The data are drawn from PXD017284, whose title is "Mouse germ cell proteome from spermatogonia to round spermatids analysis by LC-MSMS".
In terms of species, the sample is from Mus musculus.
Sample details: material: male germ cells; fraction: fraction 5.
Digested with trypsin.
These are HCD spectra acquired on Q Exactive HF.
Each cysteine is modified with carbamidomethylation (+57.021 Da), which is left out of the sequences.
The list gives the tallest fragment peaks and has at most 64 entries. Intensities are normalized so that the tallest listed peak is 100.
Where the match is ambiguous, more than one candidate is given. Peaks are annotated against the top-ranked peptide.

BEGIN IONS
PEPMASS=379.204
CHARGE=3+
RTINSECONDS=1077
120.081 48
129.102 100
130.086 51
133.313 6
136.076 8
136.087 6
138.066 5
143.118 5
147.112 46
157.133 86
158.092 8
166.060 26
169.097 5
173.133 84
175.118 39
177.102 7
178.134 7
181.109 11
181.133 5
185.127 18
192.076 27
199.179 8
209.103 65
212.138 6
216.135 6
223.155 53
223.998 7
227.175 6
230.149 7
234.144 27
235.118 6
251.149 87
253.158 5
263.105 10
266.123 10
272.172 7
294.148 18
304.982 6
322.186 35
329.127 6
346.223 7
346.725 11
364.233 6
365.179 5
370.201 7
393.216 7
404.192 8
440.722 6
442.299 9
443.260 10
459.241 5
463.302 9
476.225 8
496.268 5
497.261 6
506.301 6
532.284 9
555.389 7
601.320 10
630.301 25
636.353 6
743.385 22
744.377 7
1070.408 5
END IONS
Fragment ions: 147.112 is y1+, 234.144 is y2+, 365.179 is y3+, 630.301 is y5+, 743.385 is y6+, 440.722 is y7++, 185.127 is b2+, 393.216 is b4+, 506.301 is b5+, 322.186 is b6++, 129.102 is y1-H2O+, 130.086 is y1-NH3+, 216.135 is y2-H2O+, 476.225 is y4-NH3+, 157.133 is a2+, 459.241 is internal AHLH
Match: ALAHLHQMSK - 99%
Mods: none
Share of listed intensity explained: 39%
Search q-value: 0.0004
Source protein: ATP-dependent DNA helicase Q4 (Recql4, Q75NR7)